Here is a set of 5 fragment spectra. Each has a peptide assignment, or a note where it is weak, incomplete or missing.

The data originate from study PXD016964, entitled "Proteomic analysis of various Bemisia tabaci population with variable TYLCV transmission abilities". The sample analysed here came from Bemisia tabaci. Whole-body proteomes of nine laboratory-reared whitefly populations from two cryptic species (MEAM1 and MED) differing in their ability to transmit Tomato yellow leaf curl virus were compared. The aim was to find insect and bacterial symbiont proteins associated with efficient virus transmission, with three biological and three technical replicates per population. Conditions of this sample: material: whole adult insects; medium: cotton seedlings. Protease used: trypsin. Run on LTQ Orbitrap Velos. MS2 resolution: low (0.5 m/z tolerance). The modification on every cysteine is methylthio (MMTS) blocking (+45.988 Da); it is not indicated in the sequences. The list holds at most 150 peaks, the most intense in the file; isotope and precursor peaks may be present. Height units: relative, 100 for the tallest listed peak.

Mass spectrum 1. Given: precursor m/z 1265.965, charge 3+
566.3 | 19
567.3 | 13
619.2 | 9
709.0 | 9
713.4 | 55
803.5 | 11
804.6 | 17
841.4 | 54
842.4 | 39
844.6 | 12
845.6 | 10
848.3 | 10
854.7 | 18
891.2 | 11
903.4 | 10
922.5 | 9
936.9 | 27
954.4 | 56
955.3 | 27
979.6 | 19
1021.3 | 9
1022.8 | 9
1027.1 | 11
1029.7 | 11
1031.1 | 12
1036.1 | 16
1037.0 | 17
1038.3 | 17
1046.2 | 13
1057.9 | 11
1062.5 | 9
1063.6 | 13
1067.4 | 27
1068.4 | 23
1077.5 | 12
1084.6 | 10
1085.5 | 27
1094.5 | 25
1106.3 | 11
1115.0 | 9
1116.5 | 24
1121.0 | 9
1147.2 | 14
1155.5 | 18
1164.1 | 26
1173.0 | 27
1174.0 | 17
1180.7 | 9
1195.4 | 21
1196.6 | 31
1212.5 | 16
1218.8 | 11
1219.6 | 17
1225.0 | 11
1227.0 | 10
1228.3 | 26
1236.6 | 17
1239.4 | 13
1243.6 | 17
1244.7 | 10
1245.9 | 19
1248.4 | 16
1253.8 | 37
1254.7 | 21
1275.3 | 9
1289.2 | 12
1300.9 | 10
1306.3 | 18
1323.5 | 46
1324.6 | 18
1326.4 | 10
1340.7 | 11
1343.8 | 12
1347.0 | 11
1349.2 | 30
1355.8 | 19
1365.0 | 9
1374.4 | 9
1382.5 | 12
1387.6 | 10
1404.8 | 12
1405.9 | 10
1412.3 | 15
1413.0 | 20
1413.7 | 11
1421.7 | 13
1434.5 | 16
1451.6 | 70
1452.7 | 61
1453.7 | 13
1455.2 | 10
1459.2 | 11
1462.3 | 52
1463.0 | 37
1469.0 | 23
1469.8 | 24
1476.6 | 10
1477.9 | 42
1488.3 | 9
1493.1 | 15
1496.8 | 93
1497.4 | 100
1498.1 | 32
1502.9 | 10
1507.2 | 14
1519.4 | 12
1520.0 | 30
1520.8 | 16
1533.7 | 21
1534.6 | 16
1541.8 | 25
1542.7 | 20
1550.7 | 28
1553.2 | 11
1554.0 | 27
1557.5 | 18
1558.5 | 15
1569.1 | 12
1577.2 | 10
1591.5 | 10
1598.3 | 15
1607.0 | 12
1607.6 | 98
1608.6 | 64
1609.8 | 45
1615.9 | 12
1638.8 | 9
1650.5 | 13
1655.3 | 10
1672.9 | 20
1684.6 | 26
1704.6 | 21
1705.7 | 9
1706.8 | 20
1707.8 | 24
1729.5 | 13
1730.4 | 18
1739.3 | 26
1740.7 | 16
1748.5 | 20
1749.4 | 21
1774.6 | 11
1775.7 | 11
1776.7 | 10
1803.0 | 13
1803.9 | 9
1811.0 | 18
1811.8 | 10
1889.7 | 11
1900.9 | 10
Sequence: no reliable match

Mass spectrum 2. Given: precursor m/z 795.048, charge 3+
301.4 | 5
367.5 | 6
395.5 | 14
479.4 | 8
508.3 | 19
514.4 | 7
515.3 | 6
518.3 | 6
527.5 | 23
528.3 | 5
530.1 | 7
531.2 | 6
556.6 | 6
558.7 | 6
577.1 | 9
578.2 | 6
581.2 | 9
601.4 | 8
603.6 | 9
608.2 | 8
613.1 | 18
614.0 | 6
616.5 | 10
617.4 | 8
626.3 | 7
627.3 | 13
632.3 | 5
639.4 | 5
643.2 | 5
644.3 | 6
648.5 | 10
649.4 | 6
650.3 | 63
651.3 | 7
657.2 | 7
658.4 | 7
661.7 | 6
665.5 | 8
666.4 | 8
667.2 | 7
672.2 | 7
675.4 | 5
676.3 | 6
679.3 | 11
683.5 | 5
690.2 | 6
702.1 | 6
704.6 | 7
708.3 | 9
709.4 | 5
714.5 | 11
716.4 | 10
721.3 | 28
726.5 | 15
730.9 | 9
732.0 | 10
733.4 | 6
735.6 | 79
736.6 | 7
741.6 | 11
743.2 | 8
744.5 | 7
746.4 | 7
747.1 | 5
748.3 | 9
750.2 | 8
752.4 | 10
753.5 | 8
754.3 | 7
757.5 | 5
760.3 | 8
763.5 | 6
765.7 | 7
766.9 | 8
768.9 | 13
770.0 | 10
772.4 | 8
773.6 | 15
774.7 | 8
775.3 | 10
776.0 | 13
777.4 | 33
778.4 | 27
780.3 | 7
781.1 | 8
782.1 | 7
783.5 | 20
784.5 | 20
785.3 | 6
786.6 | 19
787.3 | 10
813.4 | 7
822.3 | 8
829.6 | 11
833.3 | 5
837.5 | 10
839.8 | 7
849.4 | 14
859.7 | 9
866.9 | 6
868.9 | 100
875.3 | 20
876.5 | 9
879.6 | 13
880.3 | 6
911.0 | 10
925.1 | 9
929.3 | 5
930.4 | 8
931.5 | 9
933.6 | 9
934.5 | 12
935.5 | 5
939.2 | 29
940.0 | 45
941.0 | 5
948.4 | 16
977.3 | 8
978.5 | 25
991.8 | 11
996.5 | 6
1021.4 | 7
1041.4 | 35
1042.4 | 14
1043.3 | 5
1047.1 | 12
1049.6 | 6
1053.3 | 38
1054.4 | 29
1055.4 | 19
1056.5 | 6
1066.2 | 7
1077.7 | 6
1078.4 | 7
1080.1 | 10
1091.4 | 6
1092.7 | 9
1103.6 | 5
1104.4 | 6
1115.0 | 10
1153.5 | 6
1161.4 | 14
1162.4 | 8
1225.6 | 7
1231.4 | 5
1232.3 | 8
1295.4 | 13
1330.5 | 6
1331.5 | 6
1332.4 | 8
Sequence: unidentified

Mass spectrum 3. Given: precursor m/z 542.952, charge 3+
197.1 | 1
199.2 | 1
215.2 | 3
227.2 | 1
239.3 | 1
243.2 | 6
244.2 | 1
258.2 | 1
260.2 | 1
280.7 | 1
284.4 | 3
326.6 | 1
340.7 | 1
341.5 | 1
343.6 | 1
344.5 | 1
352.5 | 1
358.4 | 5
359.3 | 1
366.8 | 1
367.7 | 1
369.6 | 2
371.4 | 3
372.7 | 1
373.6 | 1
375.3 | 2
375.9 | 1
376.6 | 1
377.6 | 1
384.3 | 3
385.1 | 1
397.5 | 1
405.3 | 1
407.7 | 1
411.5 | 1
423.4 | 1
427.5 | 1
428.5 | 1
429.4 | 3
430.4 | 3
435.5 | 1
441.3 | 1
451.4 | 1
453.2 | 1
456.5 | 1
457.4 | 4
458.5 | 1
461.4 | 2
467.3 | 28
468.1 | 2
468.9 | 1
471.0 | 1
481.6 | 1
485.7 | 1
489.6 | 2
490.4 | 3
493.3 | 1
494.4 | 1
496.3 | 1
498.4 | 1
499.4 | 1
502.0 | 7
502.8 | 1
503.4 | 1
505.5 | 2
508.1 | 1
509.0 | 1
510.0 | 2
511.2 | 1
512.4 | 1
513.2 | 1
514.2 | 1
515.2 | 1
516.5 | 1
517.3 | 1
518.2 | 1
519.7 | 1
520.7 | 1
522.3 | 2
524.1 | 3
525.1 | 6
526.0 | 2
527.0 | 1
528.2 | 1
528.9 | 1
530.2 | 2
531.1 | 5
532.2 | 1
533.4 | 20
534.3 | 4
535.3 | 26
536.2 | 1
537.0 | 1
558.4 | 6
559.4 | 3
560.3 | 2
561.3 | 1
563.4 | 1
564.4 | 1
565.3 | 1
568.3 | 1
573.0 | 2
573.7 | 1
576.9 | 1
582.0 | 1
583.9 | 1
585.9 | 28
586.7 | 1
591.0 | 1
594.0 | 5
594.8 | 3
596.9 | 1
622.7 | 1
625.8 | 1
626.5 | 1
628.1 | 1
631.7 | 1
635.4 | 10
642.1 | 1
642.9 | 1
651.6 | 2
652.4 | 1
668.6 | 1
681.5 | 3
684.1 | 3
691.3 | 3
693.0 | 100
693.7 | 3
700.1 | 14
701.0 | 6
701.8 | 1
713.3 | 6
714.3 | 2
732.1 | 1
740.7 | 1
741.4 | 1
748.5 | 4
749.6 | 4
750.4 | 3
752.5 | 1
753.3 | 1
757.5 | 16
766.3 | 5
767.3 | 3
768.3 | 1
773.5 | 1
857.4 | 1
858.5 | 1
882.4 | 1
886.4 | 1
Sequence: IEDVTPIPSDQTRR
Conf.: 95%
What each peak is: 693.0 y12^2, 585.9 y10^2, 535.3 y9^2, 757.5 y13^2, 635.4 y11^2, 558.4 b5, 243.2 b2, 358.4 b3, 457.4 b4, 215.2 a2, 559.4 b5 M+1, 359.3 b3 M+1, 458.5 b4 M+1

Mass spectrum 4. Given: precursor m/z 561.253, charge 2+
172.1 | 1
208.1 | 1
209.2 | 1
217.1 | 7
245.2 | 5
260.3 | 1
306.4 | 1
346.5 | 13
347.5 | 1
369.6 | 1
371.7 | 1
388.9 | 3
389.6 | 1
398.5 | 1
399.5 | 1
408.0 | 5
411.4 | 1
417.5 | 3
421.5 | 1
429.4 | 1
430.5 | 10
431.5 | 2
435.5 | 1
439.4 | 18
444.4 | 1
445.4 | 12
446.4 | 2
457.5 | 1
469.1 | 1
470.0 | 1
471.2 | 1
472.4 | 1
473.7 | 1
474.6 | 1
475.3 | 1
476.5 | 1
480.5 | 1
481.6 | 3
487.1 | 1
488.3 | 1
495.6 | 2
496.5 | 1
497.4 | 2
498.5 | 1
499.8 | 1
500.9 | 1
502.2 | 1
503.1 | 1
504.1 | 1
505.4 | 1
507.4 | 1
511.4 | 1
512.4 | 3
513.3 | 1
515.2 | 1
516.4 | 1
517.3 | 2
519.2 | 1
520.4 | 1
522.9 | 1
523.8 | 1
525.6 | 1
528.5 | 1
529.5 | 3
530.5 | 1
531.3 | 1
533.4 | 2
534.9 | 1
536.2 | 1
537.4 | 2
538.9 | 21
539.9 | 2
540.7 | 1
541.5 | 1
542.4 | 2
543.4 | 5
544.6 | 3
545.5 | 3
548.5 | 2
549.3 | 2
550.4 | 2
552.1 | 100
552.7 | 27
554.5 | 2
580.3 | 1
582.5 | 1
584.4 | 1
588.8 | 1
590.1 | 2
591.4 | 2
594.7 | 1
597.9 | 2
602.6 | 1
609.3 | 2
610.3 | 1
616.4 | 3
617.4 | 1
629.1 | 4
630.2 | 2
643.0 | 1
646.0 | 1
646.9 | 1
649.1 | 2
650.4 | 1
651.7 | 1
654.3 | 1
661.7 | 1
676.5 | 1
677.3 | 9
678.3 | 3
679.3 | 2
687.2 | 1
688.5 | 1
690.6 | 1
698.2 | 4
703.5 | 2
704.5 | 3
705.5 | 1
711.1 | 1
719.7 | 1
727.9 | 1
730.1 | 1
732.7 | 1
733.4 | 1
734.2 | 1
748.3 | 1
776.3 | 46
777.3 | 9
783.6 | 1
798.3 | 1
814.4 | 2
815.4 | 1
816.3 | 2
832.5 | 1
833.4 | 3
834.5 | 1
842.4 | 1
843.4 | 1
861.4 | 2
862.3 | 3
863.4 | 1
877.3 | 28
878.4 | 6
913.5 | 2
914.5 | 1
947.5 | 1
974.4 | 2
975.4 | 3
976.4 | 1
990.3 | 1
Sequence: MLTPEDEMR
Conf.: 70%
What each peak is: 552.1 parent-H2O^2, 776.3 y6, 877.3 y7, 439.4 y7^2, 346.5 b3, 430.5 y7-H2O^2, 777.3 y6 M+1, 217.1 a2, 878.4 y7 M+1, 245.2 b2, 388.9 y6^2, 550.4 y4

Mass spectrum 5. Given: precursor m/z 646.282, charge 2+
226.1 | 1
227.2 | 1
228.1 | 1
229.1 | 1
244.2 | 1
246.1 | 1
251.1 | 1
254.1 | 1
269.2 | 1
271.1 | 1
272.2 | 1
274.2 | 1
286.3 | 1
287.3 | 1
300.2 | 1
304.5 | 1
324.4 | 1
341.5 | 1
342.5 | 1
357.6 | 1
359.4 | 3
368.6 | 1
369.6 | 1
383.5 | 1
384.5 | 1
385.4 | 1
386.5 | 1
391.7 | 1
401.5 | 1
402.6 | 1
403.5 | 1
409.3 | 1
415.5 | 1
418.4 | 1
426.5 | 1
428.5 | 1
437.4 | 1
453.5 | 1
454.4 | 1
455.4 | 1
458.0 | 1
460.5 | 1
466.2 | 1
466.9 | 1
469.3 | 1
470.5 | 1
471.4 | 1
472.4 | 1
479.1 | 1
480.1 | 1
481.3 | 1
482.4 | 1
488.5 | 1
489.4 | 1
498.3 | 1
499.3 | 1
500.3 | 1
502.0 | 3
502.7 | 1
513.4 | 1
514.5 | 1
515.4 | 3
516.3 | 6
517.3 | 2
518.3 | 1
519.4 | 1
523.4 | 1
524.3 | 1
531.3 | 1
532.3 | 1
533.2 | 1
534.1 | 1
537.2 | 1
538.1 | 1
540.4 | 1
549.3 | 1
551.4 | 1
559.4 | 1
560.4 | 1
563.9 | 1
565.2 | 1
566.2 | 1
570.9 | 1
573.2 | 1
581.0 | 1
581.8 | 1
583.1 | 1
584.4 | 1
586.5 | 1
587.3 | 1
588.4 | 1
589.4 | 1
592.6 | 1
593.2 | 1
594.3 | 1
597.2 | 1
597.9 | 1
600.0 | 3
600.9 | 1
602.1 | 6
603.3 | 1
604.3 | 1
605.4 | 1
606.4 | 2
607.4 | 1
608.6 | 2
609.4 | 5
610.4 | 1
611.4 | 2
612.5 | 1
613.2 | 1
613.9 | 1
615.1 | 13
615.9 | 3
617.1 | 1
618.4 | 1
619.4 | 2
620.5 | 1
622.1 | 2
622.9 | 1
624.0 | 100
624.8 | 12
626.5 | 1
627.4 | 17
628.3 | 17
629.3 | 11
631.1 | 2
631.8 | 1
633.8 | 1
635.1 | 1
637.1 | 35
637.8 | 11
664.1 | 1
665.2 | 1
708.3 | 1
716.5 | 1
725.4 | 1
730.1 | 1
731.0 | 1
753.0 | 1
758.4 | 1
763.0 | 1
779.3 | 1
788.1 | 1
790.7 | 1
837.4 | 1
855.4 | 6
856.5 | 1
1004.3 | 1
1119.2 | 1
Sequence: not identified